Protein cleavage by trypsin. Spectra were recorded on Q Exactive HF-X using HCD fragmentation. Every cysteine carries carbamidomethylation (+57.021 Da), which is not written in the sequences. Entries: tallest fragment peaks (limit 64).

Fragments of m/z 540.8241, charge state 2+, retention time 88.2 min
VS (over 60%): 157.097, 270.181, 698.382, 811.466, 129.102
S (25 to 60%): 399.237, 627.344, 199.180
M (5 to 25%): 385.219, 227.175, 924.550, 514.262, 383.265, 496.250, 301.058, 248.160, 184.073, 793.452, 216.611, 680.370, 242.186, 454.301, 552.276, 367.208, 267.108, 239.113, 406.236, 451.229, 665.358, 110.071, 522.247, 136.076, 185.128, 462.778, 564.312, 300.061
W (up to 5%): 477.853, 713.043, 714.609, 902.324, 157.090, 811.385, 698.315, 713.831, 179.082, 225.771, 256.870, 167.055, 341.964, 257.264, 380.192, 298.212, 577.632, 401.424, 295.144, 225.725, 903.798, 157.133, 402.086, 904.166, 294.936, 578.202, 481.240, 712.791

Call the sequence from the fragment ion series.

For the precursor at m/z 540.8241 in charge state 2+, the neutral mass is 1079.634 Da.

Starting from water plus a proton (19.018), the y series reads from the C-terminus:
y2 248.160: +229.142 = perhaps K + T (order unknown)
y3 385.219: +137.059 = H
y4 514.262: +129.043 = E
y5 627.344: +113.082 = L/I
y6 698.382: +71.038 = A
y7 811.466: +113.084 = L/I
y8 924.550: +113.084 = L/I
Remaining mass between the last y ion and MH+: 156.09 = perhaps R, or G + V (order unknown)

Take a proton (1.007) as the start and read the b series from the N-terminus:
b? 157.097: +156.090 = perhaps R, or G + V (order unknown)
b? 270.181: +113.084 = L/I
b? 383.265: +113.084 = L/I
b? 454.301: +71.036 = A

Sequence with mass gaps: [156.090 Da]LLALEH[229.142 Da]. Any L could be I.

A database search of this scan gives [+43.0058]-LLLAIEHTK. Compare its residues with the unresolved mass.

156.090 Da is [+43.0058]-L, whose residues add up to 156.090.
229.142 Da is TK, whose residues add up to 229.143.
The peptide's calculated mass is 1079.634 Da.

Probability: 0.90
Fragment ions: b1 157.10; b2 270.18; y6 698.38; y7 811.47; a1 129.10; y5 627.34; LL-CO internal 199.18; y3 385.22; LL internal 227.18; y8 924.55; y4 514.26; b3 383.27; y4-H2O 496.25; y2 248.16; y7-H2O 793.45; y6-H2O 680.37; a2 242.19; b4 454.30; y3-H2O 367.21; EH internal 267.11; HT internal 239.11; y7(2+) 406.24; AIEH internal 451.23; Imm-H 110.07; LA internal 185.13; y8(2+) 462.78; IEH internal 380.19; LLA internal 298.21; LA-CO internal 157.13; IEHT internal 481.24